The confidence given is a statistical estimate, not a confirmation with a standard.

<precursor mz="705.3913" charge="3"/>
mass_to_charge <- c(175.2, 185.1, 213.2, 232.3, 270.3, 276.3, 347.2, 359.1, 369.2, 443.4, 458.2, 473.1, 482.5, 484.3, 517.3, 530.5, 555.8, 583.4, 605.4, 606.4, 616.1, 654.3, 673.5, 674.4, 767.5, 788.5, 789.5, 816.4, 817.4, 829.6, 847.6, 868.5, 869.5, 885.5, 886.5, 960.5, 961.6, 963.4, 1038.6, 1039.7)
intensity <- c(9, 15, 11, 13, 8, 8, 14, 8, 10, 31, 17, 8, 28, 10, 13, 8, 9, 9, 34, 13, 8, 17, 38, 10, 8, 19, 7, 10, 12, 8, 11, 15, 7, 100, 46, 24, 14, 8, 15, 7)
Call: VLTQGFGSGLVAVPDGVIQTR (confidence 99%)
PTMs: none | Precursor error: -0.5 ppm | Intensity explained: 60% | Measured neutral mass: 2113.152 Da | Order not fixed by the main ion series: V1-L2, T3-L10, A12-V13, G16-V17, I18-Q19
Annotation: 175.2 y1+, 276.3 y2+, 517.3 y4+, 673.5 y6+, 788.5 y7+, 885.5 y8+, 443.4 y8++, 213.2 b2+, 960.5 b10+, 530.5 b11++, 868.5 y8-NH3+, 1038.6 y10-NH3+, 185.1 a2+, 674.4 y6+ isotope, 789.5 y7+ isotope, 869.5 y8-NH3+ isotope, 886.5 y8+ isotope, 961.6 b10+ isotope, 1039.7 y10-NH3+ isotope

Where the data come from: Experimental condition: organism: Salmonella enterica serovar Typhimurium; material: cells; medium: M9CA medium with glucose. Proteins were digested with trypsin. The experiment used Orbitrap Fusion Lumos as its mass spectrometer. MS2 resolution: low (0.5 m/z tolerance).